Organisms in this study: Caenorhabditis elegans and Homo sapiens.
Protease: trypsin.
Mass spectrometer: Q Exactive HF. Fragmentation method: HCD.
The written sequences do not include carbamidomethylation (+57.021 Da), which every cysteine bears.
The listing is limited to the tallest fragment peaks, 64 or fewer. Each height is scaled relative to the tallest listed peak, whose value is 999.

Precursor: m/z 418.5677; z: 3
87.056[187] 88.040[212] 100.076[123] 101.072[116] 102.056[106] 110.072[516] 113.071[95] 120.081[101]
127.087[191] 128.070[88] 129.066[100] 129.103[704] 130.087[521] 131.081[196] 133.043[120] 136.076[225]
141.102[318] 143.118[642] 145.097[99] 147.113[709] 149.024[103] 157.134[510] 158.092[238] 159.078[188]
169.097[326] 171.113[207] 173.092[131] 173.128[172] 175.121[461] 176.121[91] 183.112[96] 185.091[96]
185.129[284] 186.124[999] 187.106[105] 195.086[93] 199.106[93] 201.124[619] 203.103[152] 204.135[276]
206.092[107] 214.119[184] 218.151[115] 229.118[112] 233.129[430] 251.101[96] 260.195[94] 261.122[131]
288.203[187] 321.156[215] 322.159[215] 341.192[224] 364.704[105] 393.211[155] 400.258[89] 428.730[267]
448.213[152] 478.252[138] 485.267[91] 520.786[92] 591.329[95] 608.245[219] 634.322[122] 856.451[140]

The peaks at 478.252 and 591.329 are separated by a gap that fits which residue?
The match is leucine or isoleucine (L/I): gap 113.077, residue mass 113.084.

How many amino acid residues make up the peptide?
12 residues long.

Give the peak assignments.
{"147.113": "y1 +K", "204.135": "y2 +G", "341.192": "y3 +H", "478.252": "y4 +H", "591.329": "y5 +L", "364.704": "y6(2+) +H", "393.211": "y7(2+) +G", "856.451": "y8 +A", "428.730": "y8(2+)", "485.267": "y9(2+) +I", "520.786": "y10(2+) +A", "214.119": "b2 +NV", "129.103": "y1-18", "130.087": "y1-17", "187.106": "y2-17", "87.056": "a1", "186.124": "a2", "110.072": "imm. H"}

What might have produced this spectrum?
NVAIAGHLHHGK [0.99]